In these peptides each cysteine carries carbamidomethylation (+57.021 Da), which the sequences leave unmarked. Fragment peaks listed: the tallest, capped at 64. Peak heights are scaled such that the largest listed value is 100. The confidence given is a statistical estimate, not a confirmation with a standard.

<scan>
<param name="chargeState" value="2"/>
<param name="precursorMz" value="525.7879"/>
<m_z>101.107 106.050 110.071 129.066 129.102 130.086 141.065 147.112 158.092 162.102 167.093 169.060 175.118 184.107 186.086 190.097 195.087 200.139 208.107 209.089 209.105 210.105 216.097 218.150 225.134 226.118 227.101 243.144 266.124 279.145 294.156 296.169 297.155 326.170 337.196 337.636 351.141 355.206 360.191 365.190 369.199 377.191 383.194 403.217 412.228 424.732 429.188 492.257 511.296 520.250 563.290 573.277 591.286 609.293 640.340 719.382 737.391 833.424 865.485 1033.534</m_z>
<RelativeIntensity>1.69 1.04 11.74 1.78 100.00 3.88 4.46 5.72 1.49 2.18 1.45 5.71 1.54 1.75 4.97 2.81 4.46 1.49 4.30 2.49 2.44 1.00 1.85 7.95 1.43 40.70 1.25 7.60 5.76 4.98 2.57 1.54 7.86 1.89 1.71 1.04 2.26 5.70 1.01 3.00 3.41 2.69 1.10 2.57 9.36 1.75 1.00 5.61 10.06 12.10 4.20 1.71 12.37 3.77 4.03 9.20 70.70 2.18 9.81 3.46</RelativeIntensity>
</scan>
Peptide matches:
- ANKPEVGHAK (prob. 99%)
Modifications: none; Precursor error: -0.5 ppm; Bond coverage: 8 of 9; Order taken from the database: A1-N2
Peaks accounted for:
147.112  y1 +K
218.150  y2 +A
355.206  y3 +H
412.228  y4 +G
511.296  y5 +V
640.340  y6 +E
737.391  y7 +P
369.199  y7++
865.485  y8 +K
186.086  b2 +AN
833.424  b8
129.102  y1-H2O
130.086  y1-NH3
200.139  y2-H2O
337.196  y3-H2O
719.382  y7-H2O
360.191  y7-H2O++
424.732  y8-NH3++
169.060  b2-NH3
296.169  b3-H2O
297.155  b3-NH3
158.092  a2
167.093  internal GH-CO
195.087  internal GH
209.089  internal PE-H2O
227.101  internal PE
243.144  internal NK
266.124  internal GHA
294.156  internal VGH
326.170  internal PEV
365.190  internal VGHA
520.250  internal PEVGH
591.286  internal PEVGHA
101.107  immonium K
110.071  immonium H

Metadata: Proteolysis was carried out with trypsin. Instrument for these spectra: Q Exactive. The peak lists were processed by MaxQuant, which moves fragments of known charge to their 1+ m/z.